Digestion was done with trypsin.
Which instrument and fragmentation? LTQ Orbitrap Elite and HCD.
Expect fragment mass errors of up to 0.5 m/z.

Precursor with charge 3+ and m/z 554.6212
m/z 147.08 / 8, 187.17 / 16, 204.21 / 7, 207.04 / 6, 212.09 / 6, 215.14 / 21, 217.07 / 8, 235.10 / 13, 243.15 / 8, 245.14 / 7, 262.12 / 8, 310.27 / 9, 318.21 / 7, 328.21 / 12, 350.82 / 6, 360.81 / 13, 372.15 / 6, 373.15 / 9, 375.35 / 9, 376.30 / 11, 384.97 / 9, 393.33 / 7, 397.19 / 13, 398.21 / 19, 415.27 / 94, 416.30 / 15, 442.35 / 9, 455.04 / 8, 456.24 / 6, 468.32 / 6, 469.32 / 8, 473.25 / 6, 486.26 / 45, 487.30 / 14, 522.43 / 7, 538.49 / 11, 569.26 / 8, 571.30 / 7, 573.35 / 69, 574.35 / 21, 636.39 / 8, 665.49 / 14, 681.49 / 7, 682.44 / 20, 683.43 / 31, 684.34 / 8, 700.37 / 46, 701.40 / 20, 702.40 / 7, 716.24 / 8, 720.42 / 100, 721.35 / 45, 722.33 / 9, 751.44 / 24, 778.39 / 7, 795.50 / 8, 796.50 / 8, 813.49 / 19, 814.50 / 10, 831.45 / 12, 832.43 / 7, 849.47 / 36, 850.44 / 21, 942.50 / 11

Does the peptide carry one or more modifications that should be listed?
No.

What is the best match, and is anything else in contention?
ITINSGNIEFSAPNGK
Confidence: near certain, 99%
Other candidates: nothing close

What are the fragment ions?
147.08 y1 | 204.21 y2 | 318.21 y3 | 415.27 y4 | 486.26 y5 | 573.35 y6 | 720.42 y7 | 360.81 y7^2 | 849.47 y8 | 215.14 b2 | 328.21 b3 | 442.35 b4 | 700.37 b7 | 813.49 b8 | 942.50 b9 | 397.19 y4-H2O | 468.32 y5-H2O | 469.32 y5-NH3 | 831.45 y8-H2O | 310.27 b3-H2O | 569.26 b6-NH3 | 682.44 b7-H2O | 683.43 b7-NH3 | 795.50 b8-H2O | 796.50 b8-NH3 | 187.17 a2 or y2-NH3 | 398.21 y4-NH3 or b8-H2O^2 | 416.30 y4 isotope | 487.30 y5 isotope | 574.35 y6 isotope | 684.34 b7-NH3 isotope | 701.40 b7 isotope | 721.35 y7 isotope | 814.50 b8 isotope | 850.44 y8 isotope